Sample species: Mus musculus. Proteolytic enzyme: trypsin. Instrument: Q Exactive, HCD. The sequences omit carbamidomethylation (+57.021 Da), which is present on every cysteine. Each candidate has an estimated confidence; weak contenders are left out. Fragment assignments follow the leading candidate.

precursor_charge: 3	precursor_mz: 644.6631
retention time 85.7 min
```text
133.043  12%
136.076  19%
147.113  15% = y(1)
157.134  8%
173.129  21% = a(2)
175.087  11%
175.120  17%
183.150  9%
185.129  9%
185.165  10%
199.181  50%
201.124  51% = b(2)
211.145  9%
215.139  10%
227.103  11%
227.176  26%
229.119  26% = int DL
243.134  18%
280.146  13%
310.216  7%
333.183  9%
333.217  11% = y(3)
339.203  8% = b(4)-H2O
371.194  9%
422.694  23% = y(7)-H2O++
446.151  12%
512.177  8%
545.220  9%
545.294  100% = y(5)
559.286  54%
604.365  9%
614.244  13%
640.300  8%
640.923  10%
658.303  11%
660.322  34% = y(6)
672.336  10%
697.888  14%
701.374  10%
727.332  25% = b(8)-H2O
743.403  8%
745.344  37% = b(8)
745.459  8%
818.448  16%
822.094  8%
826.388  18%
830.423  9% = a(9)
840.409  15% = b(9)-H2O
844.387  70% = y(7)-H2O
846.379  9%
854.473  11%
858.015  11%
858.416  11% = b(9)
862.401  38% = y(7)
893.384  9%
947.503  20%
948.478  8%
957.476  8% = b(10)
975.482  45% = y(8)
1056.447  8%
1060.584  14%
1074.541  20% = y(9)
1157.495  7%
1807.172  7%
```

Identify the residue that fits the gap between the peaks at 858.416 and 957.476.
That is a gap of 99.060, so it matches valine (V) (residue mass 99.068).

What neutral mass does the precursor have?
Taking the proton mass 1.00728 off the m/z and then multiplying by 3 gives 1930.967 Da.

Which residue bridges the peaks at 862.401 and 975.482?
Spacing 113.081 -> leucine or isoleucine (L/I), residue mass 113.084.

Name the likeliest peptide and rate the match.
  ISVGSDADLVIW(ox)DPDSVK (prob. 90%)

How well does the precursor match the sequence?
A theoretical m/z of 644.6581 puts the error at +7.8 ppm.

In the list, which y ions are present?
y1, y3, y5, y6, y7, y8 and y9.